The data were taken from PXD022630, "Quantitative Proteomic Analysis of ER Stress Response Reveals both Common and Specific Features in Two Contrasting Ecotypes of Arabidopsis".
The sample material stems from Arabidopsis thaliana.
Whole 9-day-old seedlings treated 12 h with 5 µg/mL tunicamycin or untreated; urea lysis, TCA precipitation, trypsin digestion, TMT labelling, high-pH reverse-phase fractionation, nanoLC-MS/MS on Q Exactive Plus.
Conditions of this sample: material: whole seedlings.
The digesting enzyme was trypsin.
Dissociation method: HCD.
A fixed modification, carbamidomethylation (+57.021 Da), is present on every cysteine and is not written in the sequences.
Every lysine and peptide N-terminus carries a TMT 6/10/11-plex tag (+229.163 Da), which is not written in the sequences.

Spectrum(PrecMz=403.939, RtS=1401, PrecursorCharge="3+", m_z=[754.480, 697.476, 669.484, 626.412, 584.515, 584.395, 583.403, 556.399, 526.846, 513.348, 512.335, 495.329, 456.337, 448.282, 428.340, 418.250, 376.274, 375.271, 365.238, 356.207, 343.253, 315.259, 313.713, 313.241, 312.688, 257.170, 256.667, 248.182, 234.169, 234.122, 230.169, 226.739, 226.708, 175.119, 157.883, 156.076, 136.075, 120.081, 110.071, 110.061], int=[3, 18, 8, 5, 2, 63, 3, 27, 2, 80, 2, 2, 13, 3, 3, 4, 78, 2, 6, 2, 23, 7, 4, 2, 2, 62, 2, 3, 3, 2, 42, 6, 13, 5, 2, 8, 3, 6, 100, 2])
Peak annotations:
376.274: y(1)+
257.170: y(2)++
626.412: y(3)+
313.713: y(3)++
754.480: y(5)+
343.253: b(1)+
456.337: b(2)+
584.395: b(4)+
697.476: b(5)+
495.329: y(2)-H2O+
315.259: a(1)+
428.340: a(2)+
556.399: a(4)+
669.484: a(5)+
110.071: imm H
230.169: intact tag
Likeliest peptide: LLGALHK
Certainty: very high
Modifications: only the fixed ones | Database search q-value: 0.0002 | Order not fixed by the main ion series: G3-A4